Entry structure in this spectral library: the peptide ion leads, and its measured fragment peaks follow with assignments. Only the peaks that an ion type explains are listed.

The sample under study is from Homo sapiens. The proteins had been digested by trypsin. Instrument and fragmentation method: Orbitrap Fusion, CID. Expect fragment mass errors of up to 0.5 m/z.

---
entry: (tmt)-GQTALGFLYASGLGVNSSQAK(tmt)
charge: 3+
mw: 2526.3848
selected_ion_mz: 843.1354
mass_to_charge: [376.26,447.39,575.29,587.33,626.49,662.39,669.92,689.35,700.36,749.31,755.71,783.29,863.70,933.95,962.63,1017.53,1019.53,1020.58]
abundance: [68.04,56.64,28.07,18.18,79.57,35.36,45.87,100.00,32.54,39.00,58.53,58.12,92.39,79.94,21.11,31.18,51.01,19.22]
assignment: ["y1","y2","y3","b4","b10++","y4","b11++","b12-H2O++","b5","y5","y13++","b14++","y6","b17++","y7","b8","y8","y8 isotope"]
ID confidence: confident, 99%

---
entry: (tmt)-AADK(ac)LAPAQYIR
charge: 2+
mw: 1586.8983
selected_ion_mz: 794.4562
mass_to_charge: [273.20,301.21,372.25,487.29,488.31,657.37,747.31,770.44,771.53,818.39,841.52,931.49,1009.76,1101.68]
abundance: [8.25,17.94,12.49,100.00,30.19,26.03,51.66,46.31,29.90,23.43,51.16,13.58,8.81,46.22]
assignment: ["a1","b1","b2","b3","b3 isotope","b4","y6","b5","b5 isotope","y7","b6","y8","b8","y9"]
ID confidence: confident, 99%

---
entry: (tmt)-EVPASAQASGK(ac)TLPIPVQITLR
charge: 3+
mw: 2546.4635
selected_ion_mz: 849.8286
mass_to_charge: [458.29,626.31,630.40,649.51,691.05,700.18,747.62,783.16,784.50,808.62,826.55,827.68,912.49,983.56,984.70,1036.71,1037.76,1070.63,1080.53,1127.69]
abundance: [7.29,2.82,2.57,13.48,34.62,12.03,100.00,2.04,4.24,2.14,22.69,6.03,3.88,4.36,2.69,61.04,28.15,4.04,9.45,2.07]
assignment: ["b2","b4","y5","b11++","b12-H2O++","b12++","b13-H2O++","y14++","b6","y7-H2O","y7","y7 isotope","b7","b8","b8 isotope","y9","y9 isotope","b9","b19++","b10"]
ID confidence: confident, 99%